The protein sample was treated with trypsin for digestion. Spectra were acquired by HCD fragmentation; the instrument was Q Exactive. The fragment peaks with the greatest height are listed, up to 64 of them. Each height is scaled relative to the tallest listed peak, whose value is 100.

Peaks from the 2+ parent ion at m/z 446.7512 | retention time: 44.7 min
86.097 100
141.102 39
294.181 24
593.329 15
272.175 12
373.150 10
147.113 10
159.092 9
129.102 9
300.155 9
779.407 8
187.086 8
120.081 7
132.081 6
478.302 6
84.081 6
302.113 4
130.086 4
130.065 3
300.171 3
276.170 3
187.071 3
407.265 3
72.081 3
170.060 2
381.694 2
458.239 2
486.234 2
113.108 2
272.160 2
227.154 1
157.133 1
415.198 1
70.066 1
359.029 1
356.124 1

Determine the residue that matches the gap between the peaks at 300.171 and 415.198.
Measured gap 115.027 versus residue mass 115.027: a match to aspartate (D).

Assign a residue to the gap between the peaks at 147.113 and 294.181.
The separation is 147.068, consistent with phenylalanine (F) at residue mass 147.068.

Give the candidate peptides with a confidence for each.
- LWDAIFK	99%

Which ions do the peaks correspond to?
immonium L/I	86.10
y2	294.18
y5	593.33
a2	272.18
int. WDA	373.15
y1	147.11
immonium W	159.09
y1-H2O	129.10
int. DAI	300.16
y6	779.41
immonium F	120.08
y4	478.30
immonium K-NH3	84.08
int. WD	302.11
y1-NH3	130.09
b2	300.17
y2-H2O	276.17
int. DA	187.07
y3	407.27
y6-NH3++	381.69
a4	458.24
b4	486.23
b3	415.20

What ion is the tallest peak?
Peak m/z 86.097 -> immonium L/I: the immonium ion of leucine or isoleucine.

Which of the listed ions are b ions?
b2, b3 and b4.